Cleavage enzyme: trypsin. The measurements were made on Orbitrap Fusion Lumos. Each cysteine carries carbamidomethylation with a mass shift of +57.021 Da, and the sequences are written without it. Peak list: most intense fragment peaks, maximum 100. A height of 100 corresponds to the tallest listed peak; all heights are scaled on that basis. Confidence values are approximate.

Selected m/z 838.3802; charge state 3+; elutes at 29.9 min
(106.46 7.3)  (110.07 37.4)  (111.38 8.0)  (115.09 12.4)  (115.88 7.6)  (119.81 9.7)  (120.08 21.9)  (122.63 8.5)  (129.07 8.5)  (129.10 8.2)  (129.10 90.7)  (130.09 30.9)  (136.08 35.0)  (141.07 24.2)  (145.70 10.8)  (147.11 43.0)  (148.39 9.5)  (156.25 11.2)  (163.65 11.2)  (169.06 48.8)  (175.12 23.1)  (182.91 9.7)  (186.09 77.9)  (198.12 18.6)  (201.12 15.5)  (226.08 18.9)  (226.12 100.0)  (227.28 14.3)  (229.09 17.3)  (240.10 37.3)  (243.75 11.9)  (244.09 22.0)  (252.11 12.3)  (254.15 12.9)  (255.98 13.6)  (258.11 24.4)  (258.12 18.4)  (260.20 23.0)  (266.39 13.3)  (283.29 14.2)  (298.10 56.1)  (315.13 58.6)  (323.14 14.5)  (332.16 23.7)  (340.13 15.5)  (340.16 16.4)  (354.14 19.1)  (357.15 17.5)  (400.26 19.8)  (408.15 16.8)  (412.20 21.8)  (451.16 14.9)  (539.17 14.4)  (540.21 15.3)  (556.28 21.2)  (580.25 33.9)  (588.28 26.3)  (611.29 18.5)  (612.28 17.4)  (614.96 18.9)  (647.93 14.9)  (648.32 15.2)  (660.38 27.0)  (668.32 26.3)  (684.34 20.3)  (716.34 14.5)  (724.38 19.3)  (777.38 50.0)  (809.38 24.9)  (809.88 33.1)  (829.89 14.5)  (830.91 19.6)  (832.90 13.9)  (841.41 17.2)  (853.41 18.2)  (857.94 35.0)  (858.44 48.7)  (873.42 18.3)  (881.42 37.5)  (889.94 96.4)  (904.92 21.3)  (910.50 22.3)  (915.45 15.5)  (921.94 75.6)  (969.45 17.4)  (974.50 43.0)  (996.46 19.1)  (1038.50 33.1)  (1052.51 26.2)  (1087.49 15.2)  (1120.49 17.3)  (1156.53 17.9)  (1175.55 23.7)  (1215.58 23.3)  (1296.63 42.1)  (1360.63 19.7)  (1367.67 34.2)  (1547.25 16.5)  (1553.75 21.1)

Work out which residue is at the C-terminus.
Lysine, K.

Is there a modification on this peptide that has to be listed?
Yes. Present: oxidation on M18 and oxidation on M20.

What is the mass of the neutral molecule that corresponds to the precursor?
2512.119 Da = 3 × (m/z − 1.00728).

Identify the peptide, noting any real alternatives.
{"ANEQNNPQWANAHNAELM[+15.9949]GM[+15.9949]LK": "near certain"}

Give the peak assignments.
110.07: Imm-H, 129.10: y1-H2O, 130.09: y1-NH3, 147.11: y1, 169.06: b2-NH3, 186.09: b2, 260.20: y2, 298.10: b3-NH3, 315.13: b3, 340.16: int(NPQ), 357.15: int(QNN), 400.26: y4-CH4SO, 412.20: int(PQW), 540.21: b5-NH3, 556.28: y10-CH4SO^2, 588.28: y10^2, 611.29: y5, 660.38: y6-CH4SO, 668.32: int(PQWANA), 684.34: y13-CH4SO^2, 716.34: y13^2, 724.38: y6, 777.38: y14-CH4SO^2, 809.38: y14^2, 809.88: y14^2 M+1, 841.41: y15-CH4SO^2, 853.41: y7, 873.42: y15^2, 889.94: y16-CH4SO^2, 921.94: y16^2, 974.50: y9-CH4SO, 1038.50: y9, 1175.55: y10, 1360.63: y12, 1367.67: y13-CH4SO, 1553.75: y14-CH4SO